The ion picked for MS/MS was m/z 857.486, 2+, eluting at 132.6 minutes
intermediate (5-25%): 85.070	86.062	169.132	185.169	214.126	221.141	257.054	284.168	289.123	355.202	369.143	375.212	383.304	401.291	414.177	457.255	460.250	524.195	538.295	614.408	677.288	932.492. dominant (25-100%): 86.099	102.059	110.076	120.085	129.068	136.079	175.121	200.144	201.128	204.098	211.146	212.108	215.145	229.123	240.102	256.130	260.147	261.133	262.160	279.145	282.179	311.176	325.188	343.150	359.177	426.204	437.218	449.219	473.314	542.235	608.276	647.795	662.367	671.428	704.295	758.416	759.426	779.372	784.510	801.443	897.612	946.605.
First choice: IPNVDDYILGVINLR
Assignment confidence: very high, 99%
Could also be: none found
PTMs: none; Elemental formula: C78H128N20O23; Calculated monoisotopic mass: 1712.9461 Da; Intensity explained: 19%; Cleavages seen: 7 of 14; Neutral mass: 1712.957 Da
Fragment assignments:
- imm. L/I, 86.099
- imm. Y, 136.079
- y(1), 175.121
- b(2), 211.146
- b(3), 325.188
- y(5), 614.408
- y(6), 671.428
- y(7), 784.510
- y(8), 897.612

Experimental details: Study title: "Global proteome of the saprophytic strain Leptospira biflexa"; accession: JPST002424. Experimental condition: organism: Leptospira biflexa; strain: serovar Patoc strain Patoc 1 (Paris); fraction: gel section 9. The sample was digested using trypsin. The peptides were measured on Q Exactive.